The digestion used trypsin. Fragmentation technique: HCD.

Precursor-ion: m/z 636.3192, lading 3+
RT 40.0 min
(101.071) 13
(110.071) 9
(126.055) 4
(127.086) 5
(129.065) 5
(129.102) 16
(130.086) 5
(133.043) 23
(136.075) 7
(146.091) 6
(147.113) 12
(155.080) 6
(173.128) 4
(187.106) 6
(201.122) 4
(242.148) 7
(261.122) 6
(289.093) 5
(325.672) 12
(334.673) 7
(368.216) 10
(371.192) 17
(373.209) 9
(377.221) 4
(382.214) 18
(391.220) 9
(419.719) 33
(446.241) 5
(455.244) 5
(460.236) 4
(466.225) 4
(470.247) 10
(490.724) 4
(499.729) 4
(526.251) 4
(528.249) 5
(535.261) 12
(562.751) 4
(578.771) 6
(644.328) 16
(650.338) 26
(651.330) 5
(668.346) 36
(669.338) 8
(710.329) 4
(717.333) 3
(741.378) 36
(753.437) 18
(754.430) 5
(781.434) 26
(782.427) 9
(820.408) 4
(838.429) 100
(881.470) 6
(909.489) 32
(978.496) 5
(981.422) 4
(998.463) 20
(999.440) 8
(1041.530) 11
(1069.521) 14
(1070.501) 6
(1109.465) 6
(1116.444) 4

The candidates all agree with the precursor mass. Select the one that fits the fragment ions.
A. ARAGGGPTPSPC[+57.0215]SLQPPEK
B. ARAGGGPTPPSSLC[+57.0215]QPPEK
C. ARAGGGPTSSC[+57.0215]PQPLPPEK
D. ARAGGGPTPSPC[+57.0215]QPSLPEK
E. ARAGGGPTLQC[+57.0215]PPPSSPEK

Option E: ARAGGGPTLQC[+57.0215]PPPSSPEK.

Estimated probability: 0.99
Fragment ions: {"y8": 838.43, "y7": 741.38, "b8": 668.35, "y8++": 419.72, "b10": 909.49, "b9": 781.43, "b8-H2O": 650.34, "imm C(cam)": 133.04, "y9": 998.46, "b9-H2O++": 382.21, "a9": 753.44, "y7++": 371.19, "y6": 644.33, "y1-H2O": 129.10, "b11": 1069.52, "imm Q": 101.07, "b11++": 535.26, "y1": 147.11, "b8-H2O++": 325.67, "a11": 1041.53, "b6": 470.25, "b9++": 391.22, "y3": 373.21, "int(LQ)": 242.15, "int(GP)": 155.08, "y3++": 187.11, "int(AG)": 129.07, "int(GP-CO)": 127.09, "y1-NH3": 130.09, "b10++": 455.24, "b10-H2O++": 446.24, "y9-H2O++": 490.72, "y9++": 499.73, "y4": 460.24}